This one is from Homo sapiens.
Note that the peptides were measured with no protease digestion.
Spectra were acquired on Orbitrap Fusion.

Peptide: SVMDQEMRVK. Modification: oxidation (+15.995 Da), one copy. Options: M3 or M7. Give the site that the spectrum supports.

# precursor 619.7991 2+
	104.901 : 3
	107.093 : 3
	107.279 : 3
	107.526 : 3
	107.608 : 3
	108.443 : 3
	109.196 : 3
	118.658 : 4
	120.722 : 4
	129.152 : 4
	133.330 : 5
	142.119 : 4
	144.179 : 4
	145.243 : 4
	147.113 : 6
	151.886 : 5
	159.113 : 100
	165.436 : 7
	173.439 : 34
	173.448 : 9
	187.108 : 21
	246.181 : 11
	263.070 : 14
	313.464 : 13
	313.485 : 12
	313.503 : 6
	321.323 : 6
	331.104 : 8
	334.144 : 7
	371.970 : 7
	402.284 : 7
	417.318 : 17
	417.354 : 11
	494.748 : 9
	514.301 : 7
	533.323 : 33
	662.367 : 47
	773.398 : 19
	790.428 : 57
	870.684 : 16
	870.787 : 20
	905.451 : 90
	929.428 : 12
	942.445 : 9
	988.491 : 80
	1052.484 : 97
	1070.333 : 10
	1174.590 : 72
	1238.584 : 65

Fits M3, not M7: y5 at 662.367, y6 at 790.428 and y7 at 905.451. Site assignment: M3 (SVM[Oxidation]DQEMRVK).

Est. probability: 99%
Annotated peaks:
147.113: y1
159.113: a2
187.108: b2
246.181: y2
263.070: int. M[Oxidation]D
334.144: b3
402.284: y3
533.323: y4
662.367: y5
773.398: y6-NH3
790.428: y6
905.451: y7
988.491: y8-CH4SO
1052.484: y8
1238.584: p